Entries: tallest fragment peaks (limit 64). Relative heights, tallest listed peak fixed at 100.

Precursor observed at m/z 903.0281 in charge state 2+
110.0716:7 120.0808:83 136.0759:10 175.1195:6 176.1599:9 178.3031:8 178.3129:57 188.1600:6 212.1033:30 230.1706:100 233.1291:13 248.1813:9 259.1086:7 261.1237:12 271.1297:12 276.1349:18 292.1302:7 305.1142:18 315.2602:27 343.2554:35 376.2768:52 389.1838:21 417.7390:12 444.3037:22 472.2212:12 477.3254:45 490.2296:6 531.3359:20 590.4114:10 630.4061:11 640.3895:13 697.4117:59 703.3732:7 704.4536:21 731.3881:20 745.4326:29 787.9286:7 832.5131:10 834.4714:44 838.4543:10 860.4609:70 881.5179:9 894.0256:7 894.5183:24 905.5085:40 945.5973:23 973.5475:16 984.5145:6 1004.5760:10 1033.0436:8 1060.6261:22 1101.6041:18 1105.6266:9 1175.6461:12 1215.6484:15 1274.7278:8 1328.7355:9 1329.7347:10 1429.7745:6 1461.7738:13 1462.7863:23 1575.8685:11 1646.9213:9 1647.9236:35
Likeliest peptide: [TMT6plex]-LTSVDDIQNLTK[TMT6plex] (confidence 0.99)
PTMs: a TMT 6/10/11-plex tag on the N-terminus and a TMT 6/10/11-plex tag on K12
Calculated mass: 1804.0348 Da
Error: +3.8 ppm
Matched intensity: 47%
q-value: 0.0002
Source protein: Protein phosphatase 1 regulatory inhibitor subunit PPP1R7 homolog (At5g19680, Q84WJ9)
Position in protein: 253-264
Stretches of unproven order: none
Matched peaks: {"cleaved tag": 230.1706, "a1": 315.2602, "b1": 343.2554, "y1": 376.2768, "b2": 444.3037, "y2": 477.3254, "b3": 531.3359, "y3": 590.4114, "b4": 630.4061, "y4": 704.4536, "b5": 745.4326, "y5": 832.5131, "b6": 860.4609, "precursor-H2O 2+": 894.0256, "precursor-NH3 2+": 894.5183, "y6": 945.5973, "b7": 973.5475, "y7": 1060.6261, "b8": 1101.6041, "y8": 1175.6461, "b9": 1215.6484, "y9": 1274.7278, "b10": 1328.7355, "b10 iso1": 1329.7347, "b11": 1429.7745}

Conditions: Taxonomy: Arabidopsis thaliana. Sample details: strain: Col-4; material: seedlings; genotype: wild type; medium: half-strength Murashige and Skoog, 1% sucrose, agar; fraction: 5. Digestion protease: trypsin. Instrument: Orbitrap Fusion Lumos (fragmentation by HCD).